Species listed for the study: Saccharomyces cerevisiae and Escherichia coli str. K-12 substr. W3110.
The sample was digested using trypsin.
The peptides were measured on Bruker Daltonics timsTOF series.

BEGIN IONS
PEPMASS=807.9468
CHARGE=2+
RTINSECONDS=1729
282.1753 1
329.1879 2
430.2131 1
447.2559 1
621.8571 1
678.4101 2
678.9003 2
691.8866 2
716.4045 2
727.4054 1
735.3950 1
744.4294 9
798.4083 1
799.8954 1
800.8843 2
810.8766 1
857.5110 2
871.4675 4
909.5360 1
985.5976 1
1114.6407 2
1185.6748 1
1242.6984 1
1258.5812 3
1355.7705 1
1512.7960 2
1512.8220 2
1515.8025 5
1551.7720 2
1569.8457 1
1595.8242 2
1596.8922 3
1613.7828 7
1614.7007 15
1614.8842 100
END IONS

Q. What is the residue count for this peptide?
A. 15 residues.

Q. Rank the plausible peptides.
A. VC[Carbamidomethyl]LGAEKIPSINVSK
How sure: almost certain

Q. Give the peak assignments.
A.
430.2131  b4
447.2559  y4
621.8571  y12(2+)
678.4101  y13(2+)
727.4054  y7-NH3
744.4294  y7
857.5110  y8
871.4675  b8
985.5976  y9
1114.6407  y10
1185.6748  y11
1242.6984  y12
1355.7705  y13
1515.8025  y14
1614.8842  p

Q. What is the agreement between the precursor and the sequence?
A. Calculated m/z 807.9478 implies an error of -1.3 ppm.